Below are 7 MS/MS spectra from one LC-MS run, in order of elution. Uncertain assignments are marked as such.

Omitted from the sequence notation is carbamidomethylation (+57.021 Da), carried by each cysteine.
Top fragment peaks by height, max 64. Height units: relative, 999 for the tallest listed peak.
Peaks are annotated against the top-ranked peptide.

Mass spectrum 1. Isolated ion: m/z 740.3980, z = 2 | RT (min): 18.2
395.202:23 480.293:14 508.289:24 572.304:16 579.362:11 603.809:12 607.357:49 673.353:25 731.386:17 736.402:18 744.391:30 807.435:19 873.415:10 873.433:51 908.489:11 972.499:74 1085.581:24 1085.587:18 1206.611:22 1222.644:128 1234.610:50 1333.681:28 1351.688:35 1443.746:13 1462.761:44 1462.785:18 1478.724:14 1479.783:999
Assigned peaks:
b3: 395.202
a4: 480.293
b4: 508.289
y5: 572.304
a5: 579.362
b5: 607.357
y6: 673.353
precursor-H2O 2+: 731.386
b6: 736.402
y7: 744.391
b7: 807.435
y8: 873.433
b8: 908.489
y9: 972.499
y10: 1085.581
a11: 1206.611
y11: 1222.644
b11: 1234.610
b12: 1333.681
y12: 1351.688
precursor: 1479.783
Assignment: KEHLVEATNT[Dehydrated]EVK
Match confidence: tentative
Other contenders: KEHLVEATNTE[Dehydrated]VK (speculative)
These differ only in where the modification sits.

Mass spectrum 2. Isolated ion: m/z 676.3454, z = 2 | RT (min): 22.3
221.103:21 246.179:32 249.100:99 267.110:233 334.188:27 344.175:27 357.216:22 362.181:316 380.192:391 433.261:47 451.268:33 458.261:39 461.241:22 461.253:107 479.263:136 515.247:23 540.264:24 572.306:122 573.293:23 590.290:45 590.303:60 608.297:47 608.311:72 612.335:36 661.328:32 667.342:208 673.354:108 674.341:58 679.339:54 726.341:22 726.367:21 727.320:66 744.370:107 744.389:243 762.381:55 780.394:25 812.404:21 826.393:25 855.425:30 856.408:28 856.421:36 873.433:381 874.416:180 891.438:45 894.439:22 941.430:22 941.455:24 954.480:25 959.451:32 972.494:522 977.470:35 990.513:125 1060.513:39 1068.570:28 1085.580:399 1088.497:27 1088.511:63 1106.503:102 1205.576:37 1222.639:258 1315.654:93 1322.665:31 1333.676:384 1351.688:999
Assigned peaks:
y2: 246.179
b2-H2O: 249.100
b2: 267.110
y3-H2O: 357.216
b3-H2O: 362.181
b3: 380.192
a4: 451.268
y4: 458.261
b4-H2O: 461.253
b4: 479.263
y5: 572.306
b5-H2O: 590.290
b5: 608.297
b6-H2O: 661.328
precursor-H2O 2+: 667.342
y6: 673.354
b6: 679.339
y7-H2O: 726.367
y7: 744.389
b7-H2O: 762.381
b7: 780.394
y8-H2O: 855.425
y8-NH3: 856.408
y8: 873.433
b8: 894.439
y9-H2O: 954.480
b9-H2O: 959.451
y9: 972.494
b9: 977.470
y10-NH3: 1068.570
y10: 1085.580
b10-H2O: 1088.497
b10: 1106.503
b11: 1205.576
y11: 1222.639
precursor: 1351.688
Assignment: EHLVEATNT[Dehydrated]EVK
Match confidence: fair
Other contenders: EHLVEAT[Dehydrated]NTEVK (speculative); EHLVEATNTE[Dehydrated]VK (speculative)
These differ only in where the modification sits.

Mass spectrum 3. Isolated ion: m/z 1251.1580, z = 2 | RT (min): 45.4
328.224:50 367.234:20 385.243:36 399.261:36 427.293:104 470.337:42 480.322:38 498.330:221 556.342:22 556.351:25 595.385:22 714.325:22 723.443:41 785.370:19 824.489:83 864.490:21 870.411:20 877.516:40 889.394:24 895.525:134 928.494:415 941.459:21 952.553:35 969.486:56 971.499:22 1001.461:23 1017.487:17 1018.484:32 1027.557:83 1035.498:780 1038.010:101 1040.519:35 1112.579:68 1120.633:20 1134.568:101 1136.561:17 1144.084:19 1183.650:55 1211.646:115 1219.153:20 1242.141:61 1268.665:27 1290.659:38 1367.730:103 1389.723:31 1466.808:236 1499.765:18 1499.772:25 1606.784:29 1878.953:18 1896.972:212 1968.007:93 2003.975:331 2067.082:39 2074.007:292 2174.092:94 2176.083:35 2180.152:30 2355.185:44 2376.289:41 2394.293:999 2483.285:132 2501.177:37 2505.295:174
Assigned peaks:
b3: 328.224
b4: 427.293
a5: 470.337
b5-H2O: 480.322
b5: 498.330
b6: 595.385
b7: 723.443
b8: 824.489
b9-H2O: 877.516
b9: 895.525
b10: 952.553
y8-CH4SO: 971.499
y8: 1035.498
y19 2+: 1038.010
b11: 1112.579
y9: 1134.568
y21 2+: 1144.084
a12: 1183.650
b12: 1211.646
precursor-CH4SO 2+: 1219.153
precursor-H2O 2+: 1242.141
b13: 1268.665
y11: 1290.659
b14: 1367.730
y12: 1389.723
b15: 1466.808
y14: 1606.784
y18: 2003.975
y20: 2174.092
b22: 2355.185
Assignment: TLIVAPQTAGCVGVVP[Oxidation]M[Oxidation]QCLQVK
Match confidence: tentative

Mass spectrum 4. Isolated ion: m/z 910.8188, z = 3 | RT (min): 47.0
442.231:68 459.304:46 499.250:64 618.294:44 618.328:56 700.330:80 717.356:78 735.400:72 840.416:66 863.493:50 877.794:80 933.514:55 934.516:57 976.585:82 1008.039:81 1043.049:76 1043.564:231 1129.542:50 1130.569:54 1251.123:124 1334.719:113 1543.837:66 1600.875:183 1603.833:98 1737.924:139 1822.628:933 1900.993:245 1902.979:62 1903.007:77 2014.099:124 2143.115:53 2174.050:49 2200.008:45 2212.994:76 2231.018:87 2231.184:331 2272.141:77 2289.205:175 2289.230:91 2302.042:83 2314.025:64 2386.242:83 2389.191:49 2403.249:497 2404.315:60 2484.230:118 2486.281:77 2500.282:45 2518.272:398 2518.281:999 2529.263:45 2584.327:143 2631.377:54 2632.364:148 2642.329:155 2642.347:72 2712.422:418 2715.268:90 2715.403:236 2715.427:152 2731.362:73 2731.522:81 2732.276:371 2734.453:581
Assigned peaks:
b4: 442.231
b5: 499.250
b7-NH3: 700.330
b7: 717.356
y6: 735.400
y7: 863.493
y23 3+: 877.794
y8: 976.585
y18 2+: 1043.049
b10: 1130.569
y22-NH3 2+: 1251.123
y13: 1543.837
y14: 1600.875
y15: 1737.924
y16: 1900.993
y17: 2014.099
b19: 2143.115
b20: 2272.141
y20: 2289.205
y21-NH3: 2386.242
y21: 2403.249
y22-H2O: 2500.282
y22: 2518.272
b23: 2584.327
y23: 2631.377
y23 isotope: 2632.364
Assignment: VIDNGFAIYHGPINQ[Deamidated]NLKFENVVK
Match confidence: tentative
Other contenders: VIDNGFAIYHGPINQN[Deamidated]LKFENVVK (tentative); VIDNGFAIYHGPIN[Deamidated]QNLKFENVVK (speculative)
These differ only in where the modification sits.

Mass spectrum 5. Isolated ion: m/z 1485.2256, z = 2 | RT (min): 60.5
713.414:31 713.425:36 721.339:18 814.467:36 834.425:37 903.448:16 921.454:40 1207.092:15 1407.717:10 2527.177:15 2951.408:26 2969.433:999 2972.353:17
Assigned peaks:
y6: 713.414
b6: 721.339
y7: 814.467
b7: 834.425
b8-H2O: 903.448
b8: 921.454
b12: 1407.717
y21: 2527.177
precursor: 2969.433
Assignment: DILTDYLSPEFIQDM[Oxidation]QTQ[Deamidated]TPEQIVK
Match confidence: speculative
Other contenders: DILTDYLSPEFIQDM[Oxidation]Q[Deamidated]TQTPEQIVK (speculative); DILTDYLSPEFIQ[Deamidated]DM[Oxidation]QTQTPEQIVK (speculative); DILTDYLSPEFIQDM[Oxidation]QTQTPEQIVK as its M+1 isotope (speculative)

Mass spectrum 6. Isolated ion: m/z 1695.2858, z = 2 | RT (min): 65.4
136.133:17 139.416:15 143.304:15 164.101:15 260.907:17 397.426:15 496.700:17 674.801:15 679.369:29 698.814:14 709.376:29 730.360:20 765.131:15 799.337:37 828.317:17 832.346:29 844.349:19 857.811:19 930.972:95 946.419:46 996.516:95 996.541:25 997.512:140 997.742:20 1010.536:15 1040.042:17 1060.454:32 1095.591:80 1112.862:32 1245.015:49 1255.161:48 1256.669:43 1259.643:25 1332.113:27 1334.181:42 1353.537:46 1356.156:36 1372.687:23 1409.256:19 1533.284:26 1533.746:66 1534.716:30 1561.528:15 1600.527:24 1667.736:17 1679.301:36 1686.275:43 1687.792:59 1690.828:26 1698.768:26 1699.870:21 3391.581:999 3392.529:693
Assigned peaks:
y5: 679.369
b7-H2O: 828.317
y8: 996.516
y9: 1095.591
b11-H2O: 1353.537
y11: 1372.687
precursor-H2O 2+: 1686.275
y14-NH3: 1687.792
Assignment: ETQ[Deamidated]NAN[Deamidated]WTNFYSNIQGFNYVPGYEYVLR
Match confidence: speculative
Other contenders: ETQ[Deamidated]N[Deamidated]ANWTNFYSNIQGFNYVPGYEYVLR (speculative); ETQN[Deamidated]AN[Deamidated]WTNFYSNIQGFNYVPGYEYVLR (speculative); ETQNANWTN[Deamidated]FYSNIQGFNYVPGYEYVLR as its M+1 isotope (speculative)

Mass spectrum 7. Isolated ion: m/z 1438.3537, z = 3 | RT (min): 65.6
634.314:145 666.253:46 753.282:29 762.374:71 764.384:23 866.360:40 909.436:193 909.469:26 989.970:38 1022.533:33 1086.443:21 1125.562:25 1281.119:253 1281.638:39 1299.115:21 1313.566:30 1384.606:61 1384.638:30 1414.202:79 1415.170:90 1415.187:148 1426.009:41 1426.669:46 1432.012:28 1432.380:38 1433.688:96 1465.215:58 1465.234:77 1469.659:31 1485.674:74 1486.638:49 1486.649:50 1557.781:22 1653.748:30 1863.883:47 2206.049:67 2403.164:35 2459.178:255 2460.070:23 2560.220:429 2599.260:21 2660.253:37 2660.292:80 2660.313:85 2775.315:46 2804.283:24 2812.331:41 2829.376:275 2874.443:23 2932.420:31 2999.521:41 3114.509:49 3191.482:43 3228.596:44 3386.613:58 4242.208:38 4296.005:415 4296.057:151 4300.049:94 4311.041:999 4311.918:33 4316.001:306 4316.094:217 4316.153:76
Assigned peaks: none made
Assignment: no reliable match

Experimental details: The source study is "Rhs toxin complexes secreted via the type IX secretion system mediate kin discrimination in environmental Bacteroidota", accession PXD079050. Organism: Chryseobacterium nematophagum. Digest: trypsin. Instrument | timsTOF HT.